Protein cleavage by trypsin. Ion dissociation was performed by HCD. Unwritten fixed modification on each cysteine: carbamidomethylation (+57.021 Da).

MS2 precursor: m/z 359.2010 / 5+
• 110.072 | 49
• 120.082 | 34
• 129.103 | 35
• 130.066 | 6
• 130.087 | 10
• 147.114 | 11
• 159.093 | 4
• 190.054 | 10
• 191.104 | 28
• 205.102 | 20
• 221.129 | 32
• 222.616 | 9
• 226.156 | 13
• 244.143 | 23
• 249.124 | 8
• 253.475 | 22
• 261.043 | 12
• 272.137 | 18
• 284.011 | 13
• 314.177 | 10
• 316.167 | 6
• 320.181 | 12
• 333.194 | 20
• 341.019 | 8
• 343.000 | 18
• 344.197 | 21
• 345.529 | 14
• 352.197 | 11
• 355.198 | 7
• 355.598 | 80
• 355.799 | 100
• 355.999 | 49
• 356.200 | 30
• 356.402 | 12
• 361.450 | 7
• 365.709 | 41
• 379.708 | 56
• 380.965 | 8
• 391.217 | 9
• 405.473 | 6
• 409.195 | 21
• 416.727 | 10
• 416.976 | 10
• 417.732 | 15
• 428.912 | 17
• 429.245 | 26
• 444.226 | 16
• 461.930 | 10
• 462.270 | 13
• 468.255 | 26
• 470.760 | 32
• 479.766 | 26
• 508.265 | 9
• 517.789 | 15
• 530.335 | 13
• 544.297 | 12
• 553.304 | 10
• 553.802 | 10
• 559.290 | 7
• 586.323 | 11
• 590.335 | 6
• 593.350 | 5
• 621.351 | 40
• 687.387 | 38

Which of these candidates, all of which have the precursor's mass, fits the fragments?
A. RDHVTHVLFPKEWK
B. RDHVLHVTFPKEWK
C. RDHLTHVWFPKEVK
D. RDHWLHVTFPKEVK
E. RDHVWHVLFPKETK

RDHVLHVTFPKEWK, option B. Compare the matched b and y ions: 15 for A, 24 for B, 5 for C, 5 for D and 7 for E.

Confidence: 0.99
Matched peaks:
  147.114 y1
  333.194 y2
  590.335 y4
  687.387 y5
  344.197 y5 2+
  417.732 y6 2+
  468.255 y7 2+
  517.789 y8 2+
  345.529 y8 3+
  586.323 y9 2+
  391.217 y9 3+
  428.912 y10 3+
  461.930 y11 3+
  272.137 b2
  409.195 b3
  205.102 b3 2+
  508.265 b4
  621.351 b5
  379.708 b6 2+
  253.475 b6 3+
  429.245 b7 2+
  479.766 b8 2+
  320.181 b8 3+
  553.304 b9 2+
  129.103 y1-H2O
  130.087 y1-NH3
  316.167 y2-NH3
  444.226 y3-H2O
  222.616 y3-H2O 2+
  470.760 b8-H2O 2+
  544.297 b9-H2O 2+
  244.143 a2
  355.598 precursor-H2O 5+
  355.799 precursor-NH3 5+
  221.129 int TF-CO
  226.156 int PK
  249.124 int TF
  355.198 int PKE
  110.072 imm H
  120.082 imm F
  159.093 imm W
  355.999 precursor-NH3 5+ isotope
  356.200 precursor-NH3 5+ 2nd isotope
  356.402 precursor-NH3 5+ 3rd isotope
  553.802 b9 2+ isotope